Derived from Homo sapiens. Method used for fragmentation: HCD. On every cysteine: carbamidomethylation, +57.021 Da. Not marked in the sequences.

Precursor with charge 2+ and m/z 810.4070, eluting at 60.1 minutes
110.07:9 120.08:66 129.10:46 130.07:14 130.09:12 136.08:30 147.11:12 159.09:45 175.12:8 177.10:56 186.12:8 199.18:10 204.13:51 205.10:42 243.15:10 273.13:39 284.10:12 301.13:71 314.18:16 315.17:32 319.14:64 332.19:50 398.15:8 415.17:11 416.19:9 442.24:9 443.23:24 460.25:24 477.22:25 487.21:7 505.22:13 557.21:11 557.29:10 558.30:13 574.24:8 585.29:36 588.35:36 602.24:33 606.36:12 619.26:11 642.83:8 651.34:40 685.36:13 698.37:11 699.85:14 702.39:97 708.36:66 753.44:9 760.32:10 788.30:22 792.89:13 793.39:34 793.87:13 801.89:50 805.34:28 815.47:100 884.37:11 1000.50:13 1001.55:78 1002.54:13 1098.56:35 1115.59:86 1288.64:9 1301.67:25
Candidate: GFNWNWINKQQGK
Certainty: 99%
Theoretical neutral mass: 1618.8005 Da | Backbone bonds with an ion: 11 of 12 | Residues the ladder does not order: G1-F2
Peak assignments:
110.07 9 unassigned
120.08 66 immonium F
129.10 46 y1-H2O
130.07 14 unassigned
130.09 12 y1-NH3
136.08 30 unassigned
147.11 12 y1
159.09 45 immonium W
175.12 8 unassigned
177.10 56 a2
186.12 8 y2-H2O
199.18 10 unassigned
204.13 51 y2
205.10 42 b2
243.15 10 int NK
273.13 39 unassigned
284.10 12 unassigned
301.13 71 b3-H2O
314.18 16 y3-H2O
315.17 32 y3-NH3
319.14 64 b3
332.19 50 y3
398.15 8 unassigned
415.17 11 int NWN
416.19 9 unassigned
442.24 9 y4-H2O
443.23 24 y4-NH3
460.25 24 y4
477.22 25 a4
487.21 7 b4-H2O
505.22 13 b4
557.21 11 unassigned
557.29 10 unassigned
558.30 13 y9++
574.24 8 unassigned
585.29 36 unassigned
588.35 36 y5
602.24 33 b5-NH3
606.36 12 unassigned
619.26 11 b5
642.83 8 y10-NH3++
651.34 40 y10++
685.36 13 y6-NH3
698.37 11 unassigned
699.85 14 unassigned
702.39 97 y6
708.36 66 y11++
753.44 9 unassigned
760.32 10 unassigned
788.30 22 b6-NH3
792.89 13 unassigned
793.39 34 unassigned
793.87 13 unassigned
801.89 50 p-NH3++
805.34 28 b6
815.47 100 y7
884.37 11 unassigned
1000.50 13 unassigned
1001.55 78 y8
1002.54 13 unassigned
1098.56 35 y9-NH3
1115.59 86 y9
1288.64 9 b10
1301.67 25 y10